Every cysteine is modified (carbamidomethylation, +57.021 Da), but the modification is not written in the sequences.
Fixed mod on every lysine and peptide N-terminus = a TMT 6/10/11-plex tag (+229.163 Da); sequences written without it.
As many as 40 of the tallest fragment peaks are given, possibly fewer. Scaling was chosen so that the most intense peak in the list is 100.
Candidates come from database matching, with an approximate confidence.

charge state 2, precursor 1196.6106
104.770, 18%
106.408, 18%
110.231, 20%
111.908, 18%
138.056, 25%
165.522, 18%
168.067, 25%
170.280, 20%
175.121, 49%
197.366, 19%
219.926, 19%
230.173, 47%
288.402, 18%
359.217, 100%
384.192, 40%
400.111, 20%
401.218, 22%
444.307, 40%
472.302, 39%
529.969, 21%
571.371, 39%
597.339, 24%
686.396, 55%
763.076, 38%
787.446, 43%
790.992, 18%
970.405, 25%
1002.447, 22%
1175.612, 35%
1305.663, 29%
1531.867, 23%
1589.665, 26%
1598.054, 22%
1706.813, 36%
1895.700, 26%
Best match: EIVDTWDESSGSFLPVPER (0.99)
Modifications: only the fixed ones
Chemical formula: C104[13C]4H163N24[15N]O36
Calculated mass: 2391.1797 Da
Mass error: +11.3 ppm
Share of listed intensity explained: 54%
Cleavages seen: 9 of 18
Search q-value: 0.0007
Protein: Collagen alpha-1(VII) chain (Col7a1, Q63870)
Annotated peaks:
* 175.121 = y1
* 230.173 = cleaved tag
* 359.217 = b1
* 384.192 = y3-NH3
* 401.218 = y3
* 444.307 = a2
* 472.302 = b2
* 571.371 = b3
* 597.339 = y5
* 686.396 = b4
* 787.446 = b5
* 1175.612 = y11
* 1706.813 = y15

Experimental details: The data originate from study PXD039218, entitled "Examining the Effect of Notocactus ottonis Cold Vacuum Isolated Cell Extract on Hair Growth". Topical application of a cactus (Notocactus ottonis) cell extract, minoxidil (positive control) or vehicle was tested for hair growth in mice. Back skin was sampled at 1, 2 and 3 weeks for TMT-based proteomics. Experimental condition: organism: Mus musculus; material: skin; treatment: vehicle (propylene glycol, ethanol, water); time: 1 week; fraction: 4. The protease here was trypsin. Instrument and fragmentation method: Q Exactive, HCD.